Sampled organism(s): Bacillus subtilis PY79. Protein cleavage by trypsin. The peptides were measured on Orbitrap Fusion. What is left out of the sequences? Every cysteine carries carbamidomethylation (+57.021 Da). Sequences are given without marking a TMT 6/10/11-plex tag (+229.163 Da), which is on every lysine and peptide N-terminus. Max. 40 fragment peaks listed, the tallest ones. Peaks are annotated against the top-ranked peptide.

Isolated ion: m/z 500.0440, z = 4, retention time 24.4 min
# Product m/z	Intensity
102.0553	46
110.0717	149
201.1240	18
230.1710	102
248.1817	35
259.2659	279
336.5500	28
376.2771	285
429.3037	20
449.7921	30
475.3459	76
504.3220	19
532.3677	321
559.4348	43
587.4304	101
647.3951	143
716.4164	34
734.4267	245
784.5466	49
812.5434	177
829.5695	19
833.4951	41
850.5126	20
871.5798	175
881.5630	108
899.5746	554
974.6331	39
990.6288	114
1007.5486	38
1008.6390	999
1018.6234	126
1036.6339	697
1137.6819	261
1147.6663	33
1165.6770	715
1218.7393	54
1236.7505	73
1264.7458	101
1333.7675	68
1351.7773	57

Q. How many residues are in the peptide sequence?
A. It contains 12 residues.

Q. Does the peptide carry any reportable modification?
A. No modifications to list.

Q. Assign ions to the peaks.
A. 102.0553 is immonium E, 110.0717 is immonium H, 230.1710 is intact tag, 376.2771 is y1, 475.3459 is y2, 532.3677 is y3, 559.4348 is a1, 587.4304 is b1, 716.4164 is y5-NH3, 784.5466 is a3, 812.5434 is b3, 871.5798 is a4, 881.5630 is b4-H2O, 899.5746 is b4, 1008.6390 is a5, 1018.6234 is b5-H2O, 1036.6339 is b5, 1137.6819 is a6, 1147.6663 is b6-H2O, 1165.6770 is b6, 1236.7505 is a7, 1264.7458 is b7, 1333.7675 is b8-H2O, 1351.7773 is b8

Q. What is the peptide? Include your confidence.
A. KPQSHEVSNGVK
Assignment confidence: fairly confident

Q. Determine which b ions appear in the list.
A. b1, b3, b4, b5, b6, b7 and b8.

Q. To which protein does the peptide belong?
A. 5-deoxy-glucuronate isomerase (iolB, P42413), residues 7 to 18.

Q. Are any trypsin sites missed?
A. Missed cleavages: none.

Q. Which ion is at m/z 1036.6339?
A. The ion at m/z 1036.6339 is b5, corresponding to the first 5 residues (KPQSH), charge 1+.